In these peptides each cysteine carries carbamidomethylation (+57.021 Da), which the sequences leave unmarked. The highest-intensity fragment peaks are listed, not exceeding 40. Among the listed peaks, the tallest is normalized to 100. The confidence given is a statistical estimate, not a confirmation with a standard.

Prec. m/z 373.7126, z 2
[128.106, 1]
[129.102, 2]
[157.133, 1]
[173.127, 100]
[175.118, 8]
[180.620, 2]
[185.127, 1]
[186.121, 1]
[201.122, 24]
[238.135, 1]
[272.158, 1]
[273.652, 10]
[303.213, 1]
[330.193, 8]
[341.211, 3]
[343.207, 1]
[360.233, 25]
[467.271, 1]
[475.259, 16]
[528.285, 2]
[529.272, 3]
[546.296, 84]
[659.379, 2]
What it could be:
* SLADGKR | near certain
Mods: none; Bond coverage: 6 of 6; Residues the ladder does not order: none
Assigned peaks: 157.133: int LA-CO | 173.127: a2 | 175.118: y1 | 185.127: int LA | 186.121: int GK | 201.122: b2 | 238.135: y4 2+ | 272.158: b3 | 273.652: y5 2+ | 303.213: y2 | 330.193: y6 2+ | 343.207: y3-NH3 | 360.233: y3 | 475.259: y4 | 528.285: y5-H2O | 529.272: y5-NH3 | 546.296: y5 | 659.379: y6

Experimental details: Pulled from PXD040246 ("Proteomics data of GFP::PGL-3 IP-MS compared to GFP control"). Organism: Caenorhabditis elegans. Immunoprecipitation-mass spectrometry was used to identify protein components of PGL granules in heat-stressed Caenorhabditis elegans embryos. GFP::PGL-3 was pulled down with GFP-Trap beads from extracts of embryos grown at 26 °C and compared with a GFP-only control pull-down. Sample conditions: material: embryos; treatment: heat stress (26 °C); extract: GFP-Trap immunoprecipitation. Digestion was done with trypsin. Data were collected with HCD fragmentation on Orbitrap Exploris 480.